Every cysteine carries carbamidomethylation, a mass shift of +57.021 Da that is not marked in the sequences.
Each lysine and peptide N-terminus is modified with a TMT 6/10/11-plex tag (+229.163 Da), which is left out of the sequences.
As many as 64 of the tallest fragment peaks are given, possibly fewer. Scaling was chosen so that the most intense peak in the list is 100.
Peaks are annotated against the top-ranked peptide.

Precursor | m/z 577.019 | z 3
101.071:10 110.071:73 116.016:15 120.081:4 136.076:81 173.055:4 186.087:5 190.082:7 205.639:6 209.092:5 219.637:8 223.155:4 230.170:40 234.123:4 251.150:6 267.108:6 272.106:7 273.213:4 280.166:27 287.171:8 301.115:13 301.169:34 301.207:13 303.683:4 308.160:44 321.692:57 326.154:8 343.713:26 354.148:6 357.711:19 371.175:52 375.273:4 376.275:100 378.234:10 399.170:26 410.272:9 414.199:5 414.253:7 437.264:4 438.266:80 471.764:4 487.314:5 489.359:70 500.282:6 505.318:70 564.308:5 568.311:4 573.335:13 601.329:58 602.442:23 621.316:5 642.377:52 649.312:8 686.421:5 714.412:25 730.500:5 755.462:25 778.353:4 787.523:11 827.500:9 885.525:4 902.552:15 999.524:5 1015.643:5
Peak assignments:
ion	m/z
imm. Q	101.071
imm. H	110.071
imm. Y	136.076
N[Deamidated]G internal	173.055
GQ internal	186.087
b2++	219.637
tag ion	230.170
a1+	273.213
N[Deamidated]GQ internal	301.115
b3++	301.169
b1+	301.207
b4++	357.711
y1+	376.275
a2+	410.272
LN[Deamidated]GQ internal	414.199
b5++	414.253
b2+	438.266
b6++	471.764
y2+	489.359
b7++	500.282
b8++	564.308
a3+	573.335
b3+	601.329
y3+	602.442
a4+	686.421
b4+	714.412
y4+	730.500
y5+	787.523
b5+	827.500
y6-NH3+	885.525
y6+	902.552
y7+	1015.643
Potential peptides:
- AHYILN[Deamidated]GQILK - 99%
Modified residues: deamidation on N6; Calculated monoisotopic mass: 1728.0340 Da; Matched intensity: 60%; Measured neutral mass: 1728.035 Da

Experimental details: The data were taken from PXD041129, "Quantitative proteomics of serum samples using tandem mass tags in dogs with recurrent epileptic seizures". The sample comes from Canis lupus. Experimental condition: material: serum. Digestion of the proteins employed trypsin. Analysis was carried out on Q Exactive.